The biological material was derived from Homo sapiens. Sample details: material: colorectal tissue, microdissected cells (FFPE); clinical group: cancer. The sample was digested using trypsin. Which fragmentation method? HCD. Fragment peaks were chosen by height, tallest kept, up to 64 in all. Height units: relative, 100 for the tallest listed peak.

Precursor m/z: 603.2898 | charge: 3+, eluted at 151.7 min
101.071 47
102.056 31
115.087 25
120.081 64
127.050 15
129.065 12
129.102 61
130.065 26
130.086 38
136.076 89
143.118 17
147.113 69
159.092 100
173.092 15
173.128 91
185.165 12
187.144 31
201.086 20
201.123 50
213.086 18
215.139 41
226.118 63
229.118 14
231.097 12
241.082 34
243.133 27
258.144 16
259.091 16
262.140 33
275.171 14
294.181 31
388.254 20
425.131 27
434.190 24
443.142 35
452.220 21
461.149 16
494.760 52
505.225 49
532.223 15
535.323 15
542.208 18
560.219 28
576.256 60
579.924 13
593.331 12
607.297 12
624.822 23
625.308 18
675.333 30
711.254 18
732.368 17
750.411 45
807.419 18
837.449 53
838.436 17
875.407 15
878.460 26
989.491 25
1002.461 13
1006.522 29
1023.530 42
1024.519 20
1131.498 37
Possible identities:
1) EESDVPQWSSQFLQK (0.99)
Modified residues: none
Molecular formula: C80H118N20O28
Error: +2.8 ppm
Cleavages seen: 10 of 14
Protein: Abasic site processing protein HMCES (HMCES, Q96FZ2)
Organism: Homo sapiens
Measured neutral mass: 1806.848 Da
Explained peaks: immonium W = 159.092; y1 = 147.113; immonium F = 120.081; y1-H2O = 129.102; y7 = 837.449; immonium Q = 101.071; y6 = 750.411; y8 = 1023.530; y1-NH3 = 130.086; b4-H2O = 443.142; b2-H2O = 241.082; a1 = 102.056; b5 = 560.219; y10++ = 624.822; y3 = 388.254; b5-H2O = 542.208; y2-NH3 = 258.144; b4 = 461.149; b2 = 259.091; a5 = 532.223; y4 = 535.323; y2 = 275.171; a2 = 231.097